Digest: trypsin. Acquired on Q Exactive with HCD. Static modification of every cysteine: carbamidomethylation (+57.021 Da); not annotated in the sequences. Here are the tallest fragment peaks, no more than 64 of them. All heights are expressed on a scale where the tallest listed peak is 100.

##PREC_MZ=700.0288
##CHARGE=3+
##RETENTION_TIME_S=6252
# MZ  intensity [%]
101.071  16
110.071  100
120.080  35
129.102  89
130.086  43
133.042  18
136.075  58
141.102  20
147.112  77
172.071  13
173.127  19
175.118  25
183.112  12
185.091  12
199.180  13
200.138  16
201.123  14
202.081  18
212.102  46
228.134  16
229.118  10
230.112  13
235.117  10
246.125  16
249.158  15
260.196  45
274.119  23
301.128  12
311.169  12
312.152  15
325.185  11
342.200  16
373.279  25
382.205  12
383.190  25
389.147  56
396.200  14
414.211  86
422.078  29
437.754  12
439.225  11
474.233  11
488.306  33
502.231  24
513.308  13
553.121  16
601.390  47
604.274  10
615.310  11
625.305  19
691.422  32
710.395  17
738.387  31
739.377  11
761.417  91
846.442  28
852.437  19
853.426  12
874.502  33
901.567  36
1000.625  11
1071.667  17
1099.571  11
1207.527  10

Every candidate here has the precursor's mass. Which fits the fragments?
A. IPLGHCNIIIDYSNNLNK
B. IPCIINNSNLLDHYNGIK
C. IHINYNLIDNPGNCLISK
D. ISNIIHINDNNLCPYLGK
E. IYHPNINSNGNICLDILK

Selected: E, IYHPNINSNGNICLDILK. Matches (b and y ions) = 2 for A, 2 for B, 2 for C, 2 for D and 12 for E.

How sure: 0.99
What each peak is:
110.071 imm H
761.417 y6
129.102 y1-H2O
414.211 b3
147.112 y1
136.075 imm Y
389.147 CLD internal
601.390 y5
212.102 PN internal
260.196 y2
130.086 y1-NH3
488.306 y4
874.502 y7
738.387 b6
373.279 y3
502.231 ICLD internal
274.119 IC internal
625.305 b5
852.437 b7
202.081 NS internal
133.042 imm C(cam)
710.395 a6
228.134 NI internal
246.125 IC-CO internal
200.138 NI-CO internal
342.200 LDI internal
249.158 a2
396.200 b3-H2O
201.123 LD-CO internal
172.071 NG internal
437.754 y7(2+)
301.128 YH internal
325.185 PNI internal
615.310 y11-NH3(2+)
439.225 PNIN internal
604.274 b11-NH3(2+)
229.118 LD internal
235.117 HP internal